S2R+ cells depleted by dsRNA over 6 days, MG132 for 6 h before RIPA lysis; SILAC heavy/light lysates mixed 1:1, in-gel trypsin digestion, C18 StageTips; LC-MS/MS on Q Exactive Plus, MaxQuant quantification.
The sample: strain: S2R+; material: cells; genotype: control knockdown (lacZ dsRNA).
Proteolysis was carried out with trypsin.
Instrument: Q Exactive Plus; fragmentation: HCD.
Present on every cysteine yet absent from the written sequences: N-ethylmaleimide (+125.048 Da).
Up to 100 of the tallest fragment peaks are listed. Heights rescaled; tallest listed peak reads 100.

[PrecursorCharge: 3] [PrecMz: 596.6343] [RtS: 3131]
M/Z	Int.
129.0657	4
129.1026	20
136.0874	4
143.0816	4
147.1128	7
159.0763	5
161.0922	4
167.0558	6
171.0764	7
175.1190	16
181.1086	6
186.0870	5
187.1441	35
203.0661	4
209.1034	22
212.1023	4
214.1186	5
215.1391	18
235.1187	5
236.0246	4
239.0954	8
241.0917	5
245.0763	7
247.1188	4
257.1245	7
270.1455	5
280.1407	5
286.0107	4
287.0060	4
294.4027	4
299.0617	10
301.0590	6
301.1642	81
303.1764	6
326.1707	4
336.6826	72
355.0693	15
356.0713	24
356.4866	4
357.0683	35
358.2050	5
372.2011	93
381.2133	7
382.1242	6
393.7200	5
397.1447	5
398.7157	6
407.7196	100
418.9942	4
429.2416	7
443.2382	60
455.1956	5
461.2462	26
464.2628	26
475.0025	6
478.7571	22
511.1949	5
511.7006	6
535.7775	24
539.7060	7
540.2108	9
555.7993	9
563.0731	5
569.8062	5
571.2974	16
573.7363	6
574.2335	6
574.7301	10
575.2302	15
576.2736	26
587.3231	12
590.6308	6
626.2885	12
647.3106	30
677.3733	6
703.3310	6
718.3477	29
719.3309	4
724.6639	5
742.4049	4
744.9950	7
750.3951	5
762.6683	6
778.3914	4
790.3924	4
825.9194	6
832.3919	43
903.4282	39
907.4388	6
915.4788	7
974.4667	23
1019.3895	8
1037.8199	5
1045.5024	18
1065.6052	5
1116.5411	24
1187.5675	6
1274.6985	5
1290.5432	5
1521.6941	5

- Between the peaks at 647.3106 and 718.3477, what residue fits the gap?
  The gap is 71.0371, which matches alanine (A), residue mass 71.0371.

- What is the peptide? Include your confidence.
  HAALAHAAAAANAADSAQR, almost certain, 99%

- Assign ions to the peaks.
  175.1190 is y1, 303.1764 is y2, 461.2462 is y4, 576.2736 is y5, 647.3106 is y6, 718.3477 is y7, 832.3919 is y8, 903.4282 is y9, 974.4667 is y10, 1045.5024 is y11, 1116.5411 is y12, 1187.5675 is y13, 825.9194 is y18++, 209.1034 is b2, 280.1407 is b3, 464.2628 is b5, 301.1642 is b6++, 336.6826 is b7++, 372.2011 is b8++, 407.7196 is b9++, 443.2382 is b10++, 478.7571 is b11++, 535.7775 is b12++, 571.2974 is b13++, 398.7157 is b9-H2O++, 181.1086 is a2, 590.6308 is precursor-H2O+++, 143.0816 is int. AA, 159.0763 is int. SA, 186.0870 is int. AN, 203.0661 is int. DS, 214.1186 is int. AAA, 257.1245 is int. AAN

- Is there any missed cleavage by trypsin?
  No, none.

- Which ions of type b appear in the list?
  b2, b3, b5, b6, b7, b8, b9, b10, b11, b12 and b13.

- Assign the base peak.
  The annotation at m/z 407.7196 is b9++, which stands for the first 9 residues (HAALAHAAA), charge 2+.

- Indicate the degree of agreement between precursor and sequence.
  The calculated m/z equals 596.6347; accordingly, the error equals -0.7 ppm.